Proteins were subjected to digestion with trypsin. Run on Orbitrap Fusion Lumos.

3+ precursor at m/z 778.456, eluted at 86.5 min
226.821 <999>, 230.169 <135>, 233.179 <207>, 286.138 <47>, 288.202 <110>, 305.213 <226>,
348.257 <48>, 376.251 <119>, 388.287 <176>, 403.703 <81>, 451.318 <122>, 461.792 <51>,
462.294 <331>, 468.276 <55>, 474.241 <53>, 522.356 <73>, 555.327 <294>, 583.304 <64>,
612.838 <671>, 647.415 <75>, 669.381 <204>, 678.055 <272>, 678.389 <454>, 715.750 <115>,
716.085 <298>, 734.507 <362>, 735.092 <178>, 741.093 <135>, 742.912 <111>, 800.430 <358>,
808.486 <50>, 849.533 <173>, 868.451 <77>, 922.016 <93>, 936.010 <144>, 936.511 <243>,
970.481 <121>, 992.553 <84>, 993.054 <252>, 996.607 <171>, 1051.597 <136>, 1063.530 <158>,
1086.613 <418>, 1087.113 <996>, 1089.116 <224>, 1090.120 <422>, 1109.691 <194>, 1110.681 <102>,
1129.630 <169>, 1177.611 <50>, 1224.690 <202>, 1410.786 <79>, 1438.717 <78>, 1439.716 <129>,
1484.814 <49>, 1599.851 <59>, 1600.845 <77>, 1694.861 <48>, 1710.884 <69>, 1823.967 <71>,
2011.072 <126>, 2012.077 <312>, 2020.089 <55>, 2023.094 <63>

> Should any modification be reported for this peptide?
Yes, a TMTpro tag on the N-terminus, a TMTpro tag on K2 and a TMTpro tag on K10.

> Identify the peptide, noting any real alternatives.
(tmtpro)-AK(tmtpro)DADDLFDK(tmtpro)LGI
Chance of being right: 99%
Alternatives: n/a

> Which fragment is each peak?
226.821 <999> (?), 230.169 <135> (?), 233.179 <207> (?), 286.138 <47> (?), 288.202 <110> (?), 305.213 <226> (intact tag),
348.257 <48> (a1), 376.251 <119> (b1), 388.287 <176> (?), 403.703 <81> (?), 451.318 <122> (?), 461.792 <51> (?),
462.294 <331> (b3++), 468.276 <55> (?), 474.241 <53> (?), 522.356 <73> (?), 555.327 <294> (b5++), 583.304 <64> (?),
612.838 <671> (b6++), 647.415 <75> (?), 669.381 <204> (b7++), 678.055 <272> (?), 678.389 <454> (?), 715.750 <115> (?),
716.085 <298> (?), 734.507 <362> (y4), 735.092 <178> (?), 741.093 <135> (?), 742.912 <111> (b8++), 800.430 <358> (b9++),
808.486 <50> (LFDK(tmtpro) internal), 849.533 <173> (y5), 868.451 <77> (?), 922.016 <93> (?), 936.010 <144> (?), 936.511 <243> (?),
970.481 <121> (?), 992.553 <84> (?), 993.054 <252> (?), 996.607 <171> (y6), 1051.597 <136> (?), 1063.530 <158> (?),
1086.613 <418> (?), 1087.113 <996> (?), 1089.116 <224> (?), 1090.120 <422> (?), 1109.691 <194> (y7), 1110.681 <102> (?),
1129.630 <169> (?), 1177.611 <50> (?), 1224.690 <202> (?), 1410.786 <79> (y10), 1438.717 <78> (?), 1439.716 <129> (?),
1484.814 <49> (b8), 1599.851 <59> (b9), 1600.845 <77> (b9 isotope), 1694.861 <48> (?), 1710.884 <69> (?), 1823.967 <71> (?),
2011.072 <126> (?), 2012.077 <312> (?), 2020.089 <55> (?), 2023.094 <63> (?)

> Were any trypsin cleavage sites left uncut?
Cleavage was missed after K2 and K10, for a total of 2.